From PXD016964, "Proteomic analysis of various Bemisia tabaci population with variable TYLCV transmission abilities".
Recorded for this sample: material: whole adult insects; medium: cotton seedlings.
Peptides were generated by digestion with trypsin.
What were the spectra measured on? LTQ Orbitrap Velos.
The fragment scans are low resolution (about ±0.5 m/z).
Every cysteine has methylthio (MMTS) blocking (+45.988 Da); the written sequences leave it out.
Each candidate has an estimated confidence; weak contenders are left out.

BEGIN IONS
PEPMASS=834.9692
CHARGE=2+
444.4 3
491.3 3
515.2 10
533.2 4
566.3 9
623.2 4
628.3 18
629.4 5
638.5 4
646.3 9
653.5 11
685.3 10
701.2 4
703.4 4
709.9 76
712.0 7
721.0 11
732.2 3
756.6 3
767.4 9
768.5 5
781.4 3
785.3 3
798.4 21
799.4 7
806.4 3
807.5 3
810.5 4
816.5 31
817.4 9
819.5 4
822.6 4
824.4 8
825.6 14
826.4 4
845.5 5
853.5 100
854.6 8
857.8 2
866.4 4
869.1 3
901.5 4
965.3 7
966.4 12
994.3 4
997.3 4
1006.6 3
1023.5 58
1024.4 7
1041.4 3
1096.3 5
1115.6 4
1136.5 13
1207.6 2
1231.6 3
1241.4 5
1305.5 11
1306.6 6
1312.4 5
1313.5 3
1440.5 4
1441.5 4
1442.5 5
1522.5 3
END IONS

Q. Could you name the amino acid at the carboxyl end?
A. Lysine (K).

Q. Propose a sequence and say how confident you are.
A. SYPNAIGLPPLTLNAK - confident, 99%

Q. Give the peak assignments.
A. 515.2 (b5-H2O), 533.2 (b5), 628.3 (b6-H2O), 629.4 (b6-H2O isotope), 646.3 (b6), 685.3 (b7-H2O), 703.4 (b7), 709.9 (y14++), 798.4 (b8-H2O), 816.5 (b8), 817.4 (b8 isotope), 825.6 (prec-H2O++), 853.5 (y8), 854.6 (y8 isotope), 966.4 (y9), 1006.6 (y10-NH3), 1023.5 (y10), 1024.4 (y10 isotope), 1136.5 (y11)

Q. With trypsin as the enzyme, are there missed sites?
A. There are none.

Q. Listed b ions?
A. b5, b6, b7 and b8.

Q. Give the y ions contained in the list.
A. y8, y9, y10, y11 and y14.

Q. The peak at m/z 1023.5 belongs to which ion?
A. It is y10 at m/z 1023.5: the last 10 residues (GLPPLTLNAK), charge 1+.